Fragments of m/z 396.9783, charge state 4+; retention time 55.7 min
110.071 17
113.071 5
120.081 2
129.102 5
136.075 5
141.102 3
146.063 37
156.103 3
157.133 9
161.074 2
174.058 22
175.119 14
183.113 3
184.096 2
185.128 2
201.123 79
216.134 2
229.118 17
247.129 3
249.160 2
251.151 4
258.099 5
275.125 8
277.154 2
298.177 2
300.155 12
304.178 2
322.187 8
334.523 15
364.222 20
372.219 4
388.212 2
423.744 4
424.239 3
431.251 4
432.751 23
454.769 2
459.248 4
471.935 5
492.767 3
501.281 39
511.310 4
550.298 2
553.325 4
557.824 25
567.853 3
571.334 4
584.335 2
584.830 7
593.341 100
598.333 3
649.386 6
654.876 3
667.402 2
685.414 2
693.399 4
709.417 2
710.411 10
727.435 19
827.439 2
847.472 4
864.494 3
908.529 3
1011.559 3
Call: VGMYLISKYIRKN (confidence 0.90)
Chemical formula: C73H121N19O18S; Calculated monoisotopic mass: 1583.8858 Da; Precursor error: -1.1 ppm; Cleavages seen: 6 of 12; Protein: Asparagine synthetase [glutamine-hydrolyzing] (ASNS, P08243); Protein's organism: Homo sapiens; Precursor neutral mass: 1583.884 Da
Marked peaks:
* 693.40 = y5
* 908.53 = y7
* 454.77 = y7 2+
* 511.31 = y8 2+
* 567.85 = y9 2+
* 649.39 = y10 2+
* 584.83 = b10 2+
* 129.10 = a2
* 136.08 = Y immonium

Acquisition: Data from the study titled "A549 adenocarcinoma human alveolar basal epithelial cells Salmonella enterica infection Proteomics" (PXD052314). The study's record names Escherichia coli and Homo sapiens. Recorded for this sample: strain: A549; material: cells. Protease digestion: not performed. Peptides were fragmented with HCD and the spectra were recorded on Orbitrap Exploris 480.